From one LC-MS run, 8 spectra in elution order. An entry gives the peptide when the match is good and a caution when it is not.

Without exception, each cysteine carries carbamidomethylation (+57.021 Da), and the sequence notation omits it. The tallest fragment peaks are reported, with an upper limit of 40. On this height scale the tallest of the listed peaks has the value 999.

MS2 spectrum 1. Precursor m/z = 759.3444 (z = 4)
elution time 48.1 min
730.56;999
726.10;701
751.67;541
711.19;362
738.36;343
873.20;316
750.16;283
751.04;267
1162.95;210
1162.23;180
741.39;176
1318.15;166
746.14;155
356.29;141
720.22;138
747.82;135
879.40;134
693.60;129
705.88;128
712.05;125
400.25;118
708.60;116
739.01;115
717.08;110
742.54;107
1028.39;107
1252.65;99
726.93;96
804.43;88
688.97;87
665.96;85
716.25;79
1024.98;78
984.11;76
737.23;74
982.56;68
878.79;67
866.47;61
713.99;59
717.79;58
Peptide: S(+79.97)QSGS(+79.97)PAAPVEQVVIHTDTSGDPTLPQR
Conf.: 0.10
Close rivals: SQSGS(+79.97)PAAPVEQVVIHTDTS(+79.97)GDPTLPQR (0.10); SQSGS(+79.97)PAAPVEQVVIHT(+79.97)DTSGDPTLPQR (0.05); SQSGS(+79.97)PAAPVEQVVIHTDT(+79.97)SGDPTLPQR (0.05)
The peaks do not settle the modification site.
Marked peaks (first sequence):
730.56;999 = y20+++
726.10;701 = unassigned
751.67;541 = unassigned
711.19;362 = y6
738.36;343 = unassigned
873.20;316 = unassigned
750.16;283 = unassigned
751.04;267 = unassigned
1162.95;210 = b22++
1162.23;180 = unassigned
741.39;176 = unassigned
1318.15;166 = unassigned
746.14;155 = unassigned
356.29;141 = y6++
720.22;138 = unassigned
747.82;135 = unassigned
879.40;134 = unassigned
693.60;129 = unassigned
705.88;128 = unassigned
712.05;125 = y6 iso1
400.25;118 = y3
708.60;116 = unassigned
739.01;115 = unassigned
717.08;110 = unassigned
742.54;107 = unassigned
1028.39;107 = unassigned
1252.65;99 = b24-H2O++
726.93;96 = unassigned
804.43;88 = unassigned
688.97;87 = unassigned
665.96;85 = unassigned
716.25;79 = unassigned
1024.98;78 = unassigned
984.11;76 = b19-H3PO4++
737.23;74 = unassigned
982.56;68 = b18++
878.79;67 = unassigned
866.47;61 = y8-NH3
713.99;59 = unassigned
717.79;58 = unassigned

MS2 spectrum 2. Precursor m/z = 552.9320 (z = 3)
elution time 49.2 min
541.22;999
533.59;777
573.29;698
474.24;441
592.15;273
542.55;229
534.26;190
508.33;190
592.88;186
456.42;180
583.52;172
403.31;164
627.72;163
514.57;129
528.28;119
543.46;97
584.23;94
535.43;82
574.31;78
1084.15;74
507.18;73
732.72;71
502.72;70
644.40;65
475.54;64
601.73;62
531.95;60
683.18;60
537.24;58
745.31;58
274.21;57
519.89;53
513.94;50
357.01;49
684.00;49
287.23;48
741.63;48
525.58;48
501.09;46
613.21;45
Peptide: SS(+79.97)SLESLQTAVAEVR
Conf.: 0.30
Close rivals: S(+79.97)SSLESLQTAVAEVR (0.25); SSS(+79.97)LESLQTAVAEVR (0.25); SSSLES(+79.97)LQTAVAEVR (0.10)
The peaks do not settle the modification site.
Species: Mus musculus
Marked peaks (first sequence):
541.22;999 = unassigned
533.59;777 = b10-H2O++
573.29;698 = y5
474.24;441 = y4
592.15;273 = b11++
542.55;229 = unassigned
534.26;190 = unassigned
508.33;190 = unassigned
592.88;186 = unassigned
456.42;180 = unassigned
583.52;172 = b11-H2O++
403.31;164 = y3
627.72;163 = b12++
514.57;129 = unassigned
528.28;119 = y10-H2O++
543.46;97 = unassigned
584.23;94 = b5
535.43;82 = unassigned
574.31;78 = y5 iso1
1084.15;74 = unassigned
507.18;73 = b9++
732.72;71 = unassigned
502.72;70 = unassigned
644.40;65 = y6
475.54;64 = unassigned
601.73;62 = y11++
531.95;60 = unassigned
683.18;60 = unassigned
537.24;58 = y10++
745.31;58 = y7
274.21;57 = y2
519.89;53 = unassigned
513.94;50 = unassigned
357.01;49 = unassigned
684.00;49 = unassigned
287.23;48 = unassigned
741.63;48 = unassigned
525.58;48 = unassigned
501.09;46 = unassigned
613.21;45 = unassigned

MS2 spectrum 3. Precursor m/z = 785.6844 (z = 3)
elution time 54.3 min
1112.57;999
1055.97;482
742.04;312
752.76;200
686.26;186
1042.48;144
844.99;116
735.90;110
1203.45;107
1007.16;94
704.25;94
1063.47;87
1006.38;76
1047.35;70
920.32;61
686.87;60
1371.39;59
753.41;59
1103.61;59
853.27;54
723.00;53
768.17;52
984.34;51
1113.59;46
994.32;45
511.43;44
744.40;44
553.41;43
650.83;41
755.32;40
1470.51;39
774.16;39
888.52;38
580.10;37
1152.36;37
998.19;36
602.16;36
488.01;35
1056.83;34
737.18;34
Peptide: (-17.03)-QGS(+79.97)EDSPRGPEPAPVGEEEVLL
Conf.: 0.75
Close rivals: (-17.03)-QGSEDS(+79.97)PRGPEPAPVGEEEVLL (0.15)
The peaks do not settle the modification site.
Species: Mus musculus
Marked peaks (first sequence):
1112.57;999 = b21++
1055.97;482 = b20++
742.04;312 = unassigned
752.76;200 = unassigned
686.26;186 = b13++ or b14-H3PO4++
1042.48;144 = unassigned
844.99;116 = y16++
735.90;110 = unassigned
1203.45;107 = b11
1007.16;94 = b20-H3PO4++
704.25;94 = unassigned
1063.47;87 = b21-H3PO4++
1006.38;76 = b19++
1047.35;70 = unassigned
920.32;61 = b8
686.87;60 = unassigned
1371.39;59 = b13
753.41;59 = unassigned
1103.61;59 = b21-H2O++
853.27;54 = unassigned
723.00;53 = unassigned
768.17;52 = unassigned
984.34;51 = y9
1113.59;46 = unassigned
994.32;45 = unassigned
511.43;44 = unassigned
744.40;44 = unassigned
553.41;43 = b11-H3PO4++
650.83;41 = b12++
755.32;40 = unassigned
1470.51;39 = unassigned
774.16;39 = unassigned
888.52;38 = y17++
580.10;37 = b5
1152.36;37 = unassigned
998.19;36 = unassigned
602.16;36 = unassigned
488.01;35 = unassigned
1056.83;34 = unassigned
737.18;34 = unassigned

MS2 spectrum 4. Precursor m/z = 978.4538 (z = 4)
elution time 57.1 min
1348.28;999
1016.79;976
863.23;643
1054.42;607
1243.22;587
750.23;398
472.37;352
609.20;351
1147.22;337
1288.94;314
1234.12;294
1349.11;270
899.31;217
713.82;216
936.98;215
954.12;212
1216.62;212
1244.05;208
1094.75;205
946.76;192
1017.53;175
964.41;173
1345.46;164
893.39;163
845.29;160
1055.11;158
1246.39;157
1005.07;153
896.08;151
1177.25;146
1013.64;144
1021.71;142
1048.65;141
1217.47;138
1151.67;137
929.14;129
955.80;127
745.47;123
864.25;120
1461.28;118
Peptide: VLTCYLLPQQPLPSLEDAGQQSS(+79.97)PSESCSDAPLSR
Conf.: 0.40
Close rivals: VLTCYLLPQQPLPSLEDAGQQSSPSES(+79.97)CSDAPLSR (0.15); VLTCYLLPQQPLPSLEDAGQQS(+79.97)SPSESCSDAPLSR (0.15); VLTCYLLPQQPLPSLEDAGQQSSPS(+79.97)ESCSDAPLSR (0.10)
The peaks do not settle the modification site.
Marked peaks (first sequence):
1348.28;999 = y25++
1016.79;976 = unassigned
863.23;643 = b7
1054.42;607 = unassigned
1243.22;587 = y23++
750.23;398 = b6
472.37;352 = y4
609.20;351 = a5 or b10++
1147.22;337 = unassigned
1288.94;314 = unassigned
1234.12;294 = y23-H2O++
1349.11;270 = unassigned
899.31;217 = unassigned
713.82;216 = unassigned
936.98;215 = y17++
954.12;212 = precursor-H3PO4++++
1216.62;212 = b10
1244.05;208 = unassigned
1094.75;205 = y20++
946.76;192 = unassigned
1017.53;175 = unassigned
964.41;173 = unassigned
1345.46;164 = unassigned
893.39;163 = unassigned
845.29;160 = b7-H2O
1055.11;158 = unassigned
1246.39;157 = unassigned
1005.07;153 = unassigned
896.08;151 = unassigned
1177.25;146 = unassigned
1013.64;144 = unassigned
1021.71;142 = unassigned
1048.65;141 = b19++
1217.47;138 = b10 iso1
1151.67;137 = unassigned
929.14;129 = unassigned
955.80;127 = unassigned
745.47;123 = y7
864.25;120 = b7 iso1
1461.28;118 = unassigned

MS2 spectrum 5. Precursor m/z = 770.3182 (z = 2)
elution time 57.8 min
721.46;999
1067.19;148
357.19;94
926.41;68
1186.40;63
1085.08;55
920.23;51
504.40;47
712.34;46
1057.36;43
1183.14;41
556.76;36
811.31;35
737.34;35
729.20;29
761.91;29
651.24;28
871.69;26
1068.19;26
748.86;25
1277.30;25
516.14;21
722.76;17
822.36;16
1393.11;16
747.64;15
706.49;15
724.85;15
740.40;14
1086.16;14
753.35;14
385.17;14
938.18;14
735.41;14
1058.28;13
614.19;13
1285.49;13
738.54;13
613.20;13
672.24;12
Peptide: S(+79.97)SVEMDCFFPLK
Conf.: 0.60
Close rivals: SS(+79.97)VEMDCFFPLK (0.35)
The peaks do not settle the modification site.
Species: Mus musculus
Marked peaks (first sequence):
721.46;999 = precursor-H3PO4++
1067.19;148 = unassigned
357.19;94 = y3
926.41;68 = y7
1186.40;63 = y9
1085.08;55 = b9-H3PO4
920.23;51 = unassigned
504.40;47 = y4
712.34;46 = unassigned
1057.36;43 = y8
1183.14;41 = b9
556.76;36 = unassigned
811.31;35 = y6
737.34;35 = unassigned
729.20;29 = b6
761.91;29 = unassigned
651.24;28 = y5
871.69;26 = unassigned
1068.19;26 = unassigned
748.86;25 = unassigned
1277.30;25 = unassigned
516.14;21 = b5-H3PO4
722.76;17 = unassigned
822.36;16 = unassigned
1393.11;16 = unassigned
747.64;15 = unassigned
706.49;15 = unassigned
724.85;15 = unassigned
740.40;14 = unassigned
1086.16;14 = b9-H3PO4 iso1
753.35;14 = unassigned
385.17;14 = b4-H3PO4
938.18;14 = b8-H3PO4
735.41;14 = unassigned
1058.28;13 = y8 iso1
614.19;13 = unassigned
1285.49;13 = unassigned
738.54;13 = unassigned
613.20;13 = unassigned
672.24;12 = unassigned

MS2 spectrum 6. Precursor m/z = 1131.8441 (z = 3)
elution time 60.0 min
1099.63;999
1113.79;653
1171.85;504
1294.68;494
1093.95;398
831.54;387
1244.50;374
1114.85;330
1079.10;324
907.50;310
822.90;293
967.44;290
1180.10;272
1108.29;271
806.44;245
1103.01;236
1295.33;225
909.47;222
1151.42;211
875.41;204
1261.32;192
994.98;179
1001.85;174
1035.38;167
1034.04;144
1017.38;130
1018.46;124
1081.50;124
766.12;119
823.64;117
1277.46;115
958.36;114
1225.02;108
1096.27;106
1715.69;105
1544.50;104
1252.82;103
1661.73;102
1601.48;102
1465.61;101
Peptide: IASSSSENNFLSGS(+79.97)PSSPMGDILQTPQFQMR
Conf.: 0.40
Close rivals: IASSSSENNFLSGSPSS(+79.97)PMGDILQTPQFQMR (0.05); IASSSS(+79.97)ENNFLSGSPSSPMGDILQTPQFQMR (0.05); IASS(+79.97)SSENNFLSGSPSSPMGDILQTPQFQMR (0.05)
The peaks do not settle the modification site.
Marked peaks (first sequence):
1099.63;999 = precursor-H3PO4+++
1113.79;653 = unassigned
1171.85;504 = unassigned
1294.68;494 = b13 or b25++
1093.95;398 = unassigned
831.54;387 = y14++
1244.50;374 = b24++
1114.85;330 = unassigned
1079.10;324 = y19++
907.50;310 = y7
822.90;293 = unassigned
967.44;290 = y17++
1180.10;272 = b23++
1108.29;271 = unassigned
806.44;245 = y6
1103.01;236 = unassigned
1295.33;225 = unassigned
909.47;222 = y16-H2O++
1151.42;211 = unassigned
875.41;204 = y15++
1261.32;192 = unassigned
994.98;179 = unassigned
1001.85;174 = y18-H3PO4++
1035.38;167 = y8
1034.04;144 = unassigned
1017.38;130 = unassigned
1018.46;124 = unassigned
1081.50;124 = unassigned
766.12;119 = unassigned
823.64;117 = b16++
1277.46;115 = unassigned
958.36;114 = unassigned
1225.02;108 = unassigned
1096.27;106 = unassigned
1715.69;105 = unassigned
1544.50;104 = unassigned
1252.82;103 = y22++
1661.73;102 = y14
1601.48;102 = b30-H2O++
1465.61;101 = unassigned

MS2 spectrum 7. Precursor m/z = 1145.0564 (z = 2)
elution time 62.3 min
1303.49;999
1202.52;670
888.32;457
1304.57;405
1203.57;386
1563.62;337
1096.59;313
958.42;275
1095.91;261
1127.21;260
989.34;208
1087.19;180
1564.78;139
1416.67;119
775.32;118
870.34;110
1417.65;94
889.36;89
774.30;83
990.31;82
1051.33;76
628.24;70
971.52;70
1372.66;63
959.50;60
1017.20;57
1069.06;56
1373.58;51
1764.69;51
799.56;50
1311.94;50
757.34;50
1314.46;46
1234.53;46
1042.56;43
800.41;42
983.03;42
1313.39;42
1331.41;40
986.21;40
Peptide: SAS(+79.97)LSSLFITPFPSPNSSLTR
Conf.: 0.30
Close rivals: S(+79.97)ASLSSLFITPFPSPNSSLTR (0.25); SASLS(+79.97)SLFITPFPSPNSSLTR (0.20); SASLSS(+79.97)LFITPFPSPNSSLTR (0.10)
The peaks do not settle the modification site.
Species: Mus musculus
Marked peaks (first sequence):
1303.49;999 = y12
1202.52;670 = y11
888.32;457 = b9-H3PO4
1304.57;405 = y12 iso1
1203.57;386 = y11 iso1
1563.62;337 = y14
1096.59;313 = unassigned
958.42;275 = y9
1095.91;261 = precursor-H3PO4++
1127.21;260 = unassigned
989.34;208 = b10-H3PO4
1087.19;180 = unassigned
1564.78;139 = y14 iso1
1416.67;119 = y13
775.32;118 = b8-H3PO4
870.34;110 = unassigned
1417.65;94 = unassigned
889.36;89 = b9-H3PO4 iso1
774.30;83 = y7
990.31;82 = b10-H3PO4 iso1
1051.33;76 = unassigned
628.24;70 = b7-H3PO4
971.52;70 = unassigned
1372.66;63 = unassigned
959.50;60 = y9 iso1
1017.20;57 = y19-H3PO4++
1069.06;56 = unassigned
1373.58;51 = unassigned
1764.69;51 = unassigned
799.56;50 = unassigned
1311.94;50 = unassigned
757.34;50 = y7-NH3
1314.46;46 = b12-NH3
1234.53;46 = unassigned
1042.56;43 = unassigned
800.41;42 = unassigned
983.03;42 = unassigned
1313.39;42 = b12-H2O
1331.41;40 = b12
986.21;40 = b9

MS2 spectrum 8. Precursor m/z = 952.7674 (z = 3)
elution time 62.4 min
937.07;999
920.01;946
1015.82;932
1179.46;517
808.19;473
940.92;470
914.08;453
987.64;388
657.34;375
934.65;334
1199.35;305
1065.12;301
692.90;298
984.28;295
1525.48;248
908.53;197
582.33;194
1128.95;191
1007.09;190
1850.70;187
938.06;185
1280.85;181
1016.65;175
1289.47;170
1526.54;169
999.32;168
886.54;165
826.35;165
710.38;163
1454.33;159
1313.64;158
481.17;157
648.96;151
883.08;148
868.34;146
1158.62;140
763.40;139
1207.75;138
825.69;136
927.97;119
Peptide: (-17.03)-QLAYS(+79.97)TVGTPDYIAPEVFMQTGYNK
Conf.: 0.50
Close rivals: (-17.03)-QLAY(+79.97)STVGTPDYIAPEVFMQTGYNK (0.30); (-17.03)-QLAYST(+79.97)VGTPDYIAPEVFMQTGYNK (0.05)
The peaks do not settle the modification site.
Species: Mus musculus
Marked peaks (first sequence):
937.07;999 = y16++
920.01;946 = precursor-H3PO4+++
1015.82;932 = y18++
1179.46;517 = b21-H2O++ or b11-NH3
808.19;473 = b7-H2O
940.92;470 = unassigned
914.08;453 = unassigned
987.64;388 = y17++
657.34;375 = y11++
934.65;334 = b17++
1199.35;305 = y21++
1065.12;301 = b19-H2O++ or y19++
692.90;298 = y12++
984.28;295 = b9
1525.48;248 = unassigned
908.53;197 = unassigned
582.33;194 = y5
1128.95;191 = b20-H2O++
1007.09;190 = y18-H2O++
1850.70;187 = unassigned
938.06;185 = unassigned
1280.85;181 = y22++
1016.65;175 = unassigned
1289.47;170 = b23-H2O++
1526.54;169 = unassigned
999.32;168 = b18-H2O++
886.54;165 = unassigned
826.35;165 = b7
710.38;163 = y6
1454.33;159 = unassigned
1313.64;158 = y11
481.17;157 = y4
648.96;151 = unassigned
883.08;148 = unassigned
868.34;146 = unassigned
1158.62;140 = unassigned
763.40;139 = b14-H2O++
1207.75;138 = unassigned
825.69;136 = unassigned
927.97;119 = y16-H2O++

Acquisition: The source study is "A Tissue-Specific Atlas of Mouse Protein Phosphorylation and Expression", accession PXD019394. The sample was sourced from Mus musculus. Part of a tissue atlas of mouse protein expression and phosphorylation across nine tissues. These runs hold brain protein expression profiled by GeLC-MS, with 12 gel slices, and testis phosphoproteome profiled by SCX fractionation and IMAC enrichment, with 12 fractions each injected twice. Sample conditions: run type: fraction series; material: testis; extract: phosphopeptides, SCX-IMAC enrichment; fraction: 3. The digesting enzyme was trypsin. Instrument = LTQ Orbitrap; fragmentation = CID. MS2 resolution: low (0.5 m/z tolerance).